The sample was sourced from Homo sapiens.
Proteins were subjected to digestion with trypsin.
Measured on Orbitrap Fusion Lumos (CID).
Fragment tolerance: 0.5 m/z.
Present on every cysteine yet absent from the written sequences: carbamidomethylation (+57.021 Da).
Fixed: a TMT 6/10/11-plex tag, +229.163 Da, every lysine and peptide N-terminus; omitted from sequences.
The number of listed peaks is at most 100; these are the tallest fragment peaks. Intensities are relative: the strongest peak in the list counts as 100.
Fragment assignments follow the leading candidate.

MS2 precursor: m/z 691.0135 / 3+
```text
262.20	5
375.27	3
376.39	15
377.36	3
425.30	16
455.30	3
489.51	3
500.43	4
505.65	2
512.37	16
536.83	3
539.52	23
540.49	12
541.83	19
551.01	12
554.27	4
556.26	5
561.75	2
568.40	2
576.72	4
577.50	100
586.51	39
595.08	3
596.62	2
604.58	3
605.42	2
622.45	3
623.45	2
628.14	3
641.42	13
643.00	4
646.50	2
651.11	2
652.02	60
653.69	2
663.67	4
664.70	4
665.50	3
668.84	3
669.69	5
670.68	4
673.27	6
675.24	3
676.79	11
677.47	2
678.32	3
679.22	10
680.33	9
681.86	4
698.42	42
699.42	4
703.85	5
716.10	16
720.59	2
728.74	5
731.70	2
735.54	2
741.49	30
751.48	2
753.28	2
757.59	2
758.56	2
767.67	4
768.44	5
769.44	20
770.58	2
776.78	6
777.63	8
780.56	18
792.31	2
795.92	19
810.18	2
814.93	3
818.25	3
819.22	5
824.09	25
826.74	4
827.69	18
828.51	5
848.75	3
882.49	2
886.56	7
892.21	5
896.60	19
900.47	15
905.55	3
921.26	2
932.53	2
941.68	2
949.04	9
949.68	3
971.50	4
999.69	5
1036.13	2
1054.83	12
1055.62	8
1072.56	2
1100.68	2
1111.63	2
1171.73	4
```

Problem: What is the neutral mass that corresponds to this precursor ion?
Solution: 2070.019 Da, which is the difference m/z − 1.00728 multiplied by 3.

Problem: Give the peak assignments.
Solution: 262.20: y2, 425.30: y3, 512.37: y4, 536.83: y10^2, 541.83: b8-H2O^2, 551.01: b8^2, 577.50: b9-H2O^2, 586.51: b9^2, 641.42: y5, 652.02: b10^2, 698.42: y6, 699.42: y6 iso1, 716.10: b12^2, 757.59: b5, 769.44: y7, 770.58: y7 iso1, 780.56: b13^2, 824.09: b14^2, 886.56: b6, 896.60: b15-H2O^2, 900.47: y8, 905.55: b15^2, 949.04: b16^2, 971.50: y9, 999.69: b7, 1072.56: y10, 1100.68: b8, 1171.73: b9

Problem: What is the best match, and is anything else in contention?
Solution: DLLDAELTAMAGESYSR
Conf.: 99%
Other contenders: n/a